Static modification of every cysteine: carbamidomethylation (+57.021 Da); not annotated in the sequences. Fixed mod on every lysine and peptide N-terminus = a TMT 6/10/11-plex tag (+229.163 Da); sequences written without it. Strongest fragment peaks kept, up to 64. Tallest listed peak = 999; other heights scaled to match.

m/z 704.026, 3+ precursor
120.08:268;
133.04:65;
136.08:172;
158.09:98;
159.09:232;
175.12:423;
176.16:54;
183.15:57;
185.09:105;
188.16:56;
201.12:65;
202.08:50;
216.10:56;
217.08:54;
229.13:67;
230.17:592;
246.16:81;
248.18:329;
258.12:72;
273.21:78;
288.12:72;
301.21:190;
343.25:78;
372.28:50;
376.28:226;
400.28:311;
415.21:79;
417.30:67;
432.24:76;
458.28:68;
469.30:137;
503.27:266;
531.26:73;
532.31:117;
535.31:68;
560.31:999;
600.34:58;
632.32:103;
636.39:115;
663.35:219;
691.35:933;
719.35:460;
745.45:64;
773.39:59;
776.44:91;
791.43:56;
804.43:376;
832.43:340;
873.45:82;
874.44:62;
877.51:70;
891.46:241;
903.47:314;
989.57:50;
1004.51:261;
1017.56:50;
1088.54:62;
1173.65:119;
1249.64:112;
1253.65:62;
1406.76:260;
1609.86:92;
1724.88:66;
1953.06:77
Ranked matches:
1. AVCMLSNTTAIAEAWSR 99%
Modified residues: only the fixed ones | Elemental formula: C87[13C]4H149N24[15N]O28S2 | Cleavages seen: 11 of 16
Assignments: {"imm. C(cam)": 133.04, "y(1)-NH3": 158.09, "imm. W": 159.09, "y(1)": 175.12, "int. LS": 201.12, "int. SN": 202.08, "int. NT": 216.10, "intact tag": 230.17, "int. AW": 258.12, "a(1)": 273.21, "b(1)": 301.21, "a(2)": 372.28, "b(2)": 400.28, "a(3)": 532.31, "b(3)": 560.31, "a(4)": 663.35, "b(4)": 691.35, "y(6)": 719.35, "a(5)": 776.44, "b(5)": 804.43, "y(7)": 832.43, "b(6)-H2O": 873.45, "b(6)": 891.46, "y(8)": 903.47, "y(9)": 1004.51, "b(8)-H2O": 1088.54}

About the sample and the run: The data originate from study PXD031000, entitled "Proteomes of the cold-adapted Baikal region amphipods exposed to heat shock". Sample conditions: organism: Eulimnogammarus cyaneus; material: whole body; mixed conditions: heat shock (24.6 °C, 24 h), control 6 °C before and after exposition, pooled reference. Proteolysis: trypsin. Acquisition instrument: Q Exactive. Processing: isotope clusters collapsed and converted to charge 1; other peaks left as measured.